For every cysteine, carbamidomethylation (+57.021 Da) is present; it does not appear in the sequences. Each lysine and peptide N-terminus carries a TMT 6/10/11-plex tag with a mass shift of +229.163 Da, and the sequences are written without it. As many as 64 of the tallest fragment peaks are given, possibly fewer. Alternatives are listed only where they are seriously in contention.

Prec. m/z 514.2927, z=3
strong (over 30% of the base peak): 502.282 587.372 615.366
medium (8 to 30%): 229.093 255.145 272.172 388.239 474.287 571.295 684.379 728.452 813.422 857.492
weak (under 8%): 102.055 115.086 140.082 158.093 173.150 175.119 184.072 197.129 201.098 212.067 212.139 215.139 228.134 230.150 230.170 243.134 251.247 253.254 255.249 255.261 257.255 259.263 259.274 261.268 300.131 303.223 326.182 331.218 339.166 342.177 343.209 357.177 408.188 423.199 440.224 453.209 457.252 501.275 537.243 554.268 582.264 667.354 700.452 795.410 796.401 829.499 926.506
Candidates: {"TGNILEINNAPR": 0.99}
PTMs: only the fixed ones
Chemical formula: C63[13C]4H114N19[15N]O21
Calculated monoisotopic mass: 1539.8572 Da
Precursor mass error: -0.6 ppm
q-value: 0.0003
Protein match: Hemicentin (MGAL_10B047027, A0A8B6FU41)
Position in protein: 2300-2311
Precursor neutral mass: 1539.856 Da
Residues the ladder does not order: none
Peak labels: 175.119 y1, 272.172 y2, 343.209 y3, 457.252 y4, 571.295 y5, 684.379 y6, 813.422 y7, 926.506 y8, 331.218 b1, 388.239 b2, 502.282 b3, 615.366 b4, 728.452 b5, 857.492 b6, 158.093 y1-NH3, 255.145 y2-NH3, 326.182 y3-NH3, 440.224 y4-NH3, 554.268 y5-NH3, 667.354 y6-NH3, 795.410 y7-H2O, 796.401 y7-NH3, 303.223 a1, 474.287 a3, 587.372 a4, 700.452 a5, 829.499 a6, 201.098 internal NN-CO, 215.139 internal LE-CO, 228.134 internal NI, 229.093 internal NN, 243.134 internal LE, 300.131 internal NNA, 339.166 internal EIN-H2O, 342.177 internal INN, 357.177 internal EIN, 102.055 immonium E, 230.170 tag ion

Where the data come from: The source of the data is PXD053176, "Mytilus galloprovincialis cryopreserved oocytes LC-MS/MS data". Sample source (organism): Mytilus galloprovincialis. Conditions of this sample: material: oocytes; multiplexed conditions: seawater control, DMSO 1.5 M, ethylene glycol 1.5 M, each cryoprotectant with flash freezing or monitored slow freezing; fraction: 4. For digestion, trypsin was used. Instrument | LTQ Orbitrap Elite.